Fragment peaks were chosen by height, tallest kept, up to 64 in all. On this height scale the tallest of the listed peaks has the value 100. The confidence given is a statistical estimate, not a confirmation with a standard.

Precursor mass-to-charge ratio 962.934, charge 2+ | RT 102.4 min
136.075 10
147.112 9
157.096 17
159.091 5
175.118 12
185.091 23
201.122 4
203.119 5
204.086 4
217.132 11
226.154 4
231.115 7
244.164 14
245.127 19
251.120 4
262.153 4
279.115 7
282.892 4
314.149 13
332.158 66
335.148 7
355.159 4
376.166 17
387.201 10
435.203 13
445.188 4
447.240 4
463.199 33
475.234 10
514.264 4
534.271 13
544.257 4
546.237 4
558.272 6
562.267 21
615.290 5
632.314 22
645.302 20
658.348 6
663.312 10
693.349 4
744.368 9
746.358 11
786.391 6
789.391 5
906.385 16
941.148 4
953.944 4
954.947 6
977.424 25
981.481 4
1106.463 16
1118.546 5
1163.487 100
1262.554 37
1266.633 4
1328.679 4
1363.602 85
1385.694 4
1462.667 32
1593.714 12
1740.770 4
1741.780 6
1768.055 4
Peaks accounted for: y10 1163.487 | y12 1363.602 | b3 332.158 | y11 1262.554 | b4 463.199 | y13 1462.667 | y8 977.424 | b2 185.091 | y5 632.314 | b5 562.267 | b6-H2O 645.302 | int. PF 245.127 | a2 157.096 | int. PFM 376.166 | y9 1106.463 | y7 906.385 | a5 534.271 | b3-H2O 314.149 | a4 435.203 | y1 175.118 | y14 1593.714 | y6 746.358 | int. PF-CO 217.132 | int. PFMV 475.234 | b6 663.312 | b7-H2O 744.368 | y2 335.148 | int. MV 231.115 | int. FM 279.115 | y15 iso1 1741.780 | y5-NH3 615.290 | int. MV-CO 203.119 | int. FM-CO 251.120 | b4-H2O 445.188 | int. VT 201.122 | b5-H2O 544.257 | y15 1740.770
First choice: SPFMVTVGEAC[+57.0215]NPSLC[+57.0215]R [high, 90%]
Intensity explained: 84%; Backbone bonds with an ion: 13 of 16; Neutral mass: 1923.853 Da; Order taken from the database: S1-P2, P13-L15

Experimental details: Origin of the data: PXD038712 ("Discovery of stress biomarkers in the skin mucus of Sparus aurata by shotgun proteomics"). Derived from Sparus aurata. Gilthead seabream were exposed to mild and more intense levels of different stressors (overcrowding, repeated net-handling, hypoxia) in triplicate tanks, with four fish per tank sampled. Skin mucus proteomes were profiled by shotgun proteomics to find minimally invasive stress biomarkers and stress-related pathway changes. Sample details: material: skin mucus; treatment: hypoxia. Proteins were digested with trypsin. Note that the instrument was Q Exactive.